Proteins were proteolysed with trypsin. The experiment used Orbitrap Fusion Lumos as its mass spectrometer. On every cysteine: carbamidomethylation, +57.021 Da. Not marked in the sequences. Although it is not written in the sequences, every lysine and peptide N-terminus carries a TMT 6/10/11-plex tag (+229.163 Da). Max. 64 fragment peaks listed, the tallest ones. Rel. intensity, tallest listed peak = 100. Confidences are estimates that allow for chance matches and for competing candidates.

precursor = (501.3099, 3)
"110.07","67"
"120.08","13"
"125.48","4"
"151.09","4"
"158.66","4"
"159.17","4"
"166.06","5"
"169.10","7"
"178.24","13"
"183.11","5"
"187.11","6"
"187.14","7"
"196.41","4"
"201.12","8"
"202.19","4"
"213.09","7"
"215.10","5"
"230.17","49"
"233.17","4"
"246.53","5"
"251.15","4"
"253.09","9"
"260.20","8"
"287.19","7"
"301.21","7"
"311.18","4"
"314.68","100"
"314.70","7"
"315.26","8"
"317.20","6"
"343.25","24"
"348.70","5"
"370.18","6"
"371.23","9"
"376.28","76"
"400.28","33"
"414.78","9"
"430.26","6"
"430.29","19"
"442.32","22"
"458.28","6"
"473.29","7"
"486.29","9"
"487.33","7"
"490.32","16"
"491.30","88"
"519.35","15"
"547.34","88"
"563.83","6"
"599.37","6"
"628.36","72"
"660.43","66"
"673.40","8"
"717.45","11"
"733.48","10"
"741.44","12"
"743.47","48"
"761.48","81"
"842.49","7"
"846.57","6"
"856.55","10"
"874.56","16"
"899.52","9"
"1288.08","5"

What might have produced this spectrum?
1. GLFITIHDK, probability 0.99

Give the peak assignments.
376.28 -> y1 | 491.30 -> y2 | 628.36 -> y3 | 314.68 -> y3++ | 741.44 -> y4 | 371.23 -> y4++ | 842.49 -> y5 | 287.19 -> b1 | 400.28 -> b2 | 547.34 -> b3 | 660.43 -> b4 | 761.48 -> b5 | 874.56 -> b6 | 563.83 -> b8++ | 473.29 -> y2-H2O | 743.47 -> b5-H2O | 856.55 -> b6-H2O | 519.35 -> a3 | 733.48 -> a5 | 846.57 -> a6 | 251.15 -> IH internal | 253.09 -> HD internal | 110.07 -> imm(H) | 120.08 -> imm(F) | 230.17 -> tag ion

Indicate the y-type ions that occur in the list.
y1, y2, y3, y4 and y5.

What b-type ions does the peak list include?
b1, b2, b3, b4, b5, b6 and b8.

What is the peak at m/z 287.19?
The ion observed at m/z 287.19 is b1. It represents the first residue (G), charge 1+.

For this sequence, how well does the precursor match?
The calculated m/z comes out at 501.3096, for an error of +0.6 ppm.